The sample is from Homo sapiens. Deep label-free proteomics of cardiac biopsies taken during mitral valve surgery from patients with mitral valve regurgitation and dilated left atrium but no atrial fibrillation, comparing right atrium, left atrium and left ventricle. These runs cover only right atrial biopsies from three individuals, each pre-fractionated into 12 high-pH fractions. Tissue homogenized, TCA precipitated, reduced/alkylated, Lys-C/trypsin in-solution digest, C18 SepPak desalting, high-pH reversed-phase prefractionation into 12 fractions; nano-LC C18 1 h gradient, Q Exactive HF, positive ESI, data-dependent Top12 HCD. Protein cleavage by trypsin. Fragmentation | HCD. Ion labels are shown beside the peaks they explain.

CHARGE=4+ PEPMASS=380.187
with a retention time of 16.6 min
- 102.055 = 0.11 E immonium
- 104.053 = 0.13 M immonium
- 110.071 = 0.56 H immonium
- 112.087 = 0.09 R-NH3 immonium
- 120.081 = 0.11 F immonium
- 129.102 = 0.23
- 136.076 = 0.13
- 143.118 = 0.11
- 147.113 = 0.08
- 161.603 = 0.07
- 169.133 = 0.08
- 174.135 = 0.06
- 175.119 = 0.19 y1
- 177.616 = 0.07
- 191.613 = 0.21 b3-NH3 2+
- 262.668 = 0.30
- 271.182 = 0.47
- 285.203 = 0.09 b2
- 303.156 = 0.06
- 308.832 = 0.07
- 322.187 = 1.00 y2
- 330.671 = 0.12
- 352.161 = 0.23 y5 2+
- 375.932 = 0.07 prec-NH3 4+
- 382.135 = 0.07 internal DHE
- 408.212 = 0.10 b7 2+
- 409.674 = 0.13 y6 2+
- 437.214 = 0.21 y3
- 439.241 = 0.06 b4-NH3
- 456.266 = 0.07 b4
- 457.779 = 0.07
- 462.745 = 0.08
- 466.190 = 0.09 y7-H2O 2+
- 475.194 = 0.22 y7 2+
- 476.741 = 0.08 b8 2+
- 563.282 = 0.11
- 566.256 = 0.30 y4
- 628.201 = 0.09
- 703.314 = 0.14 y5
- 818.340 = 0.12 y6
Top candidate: RKNGLMDHEDFR (0.99)
Intensity explained: 67%
Cleavages seen: 9 of 11
Order not shown by the fragments: R1-K2, N3-G4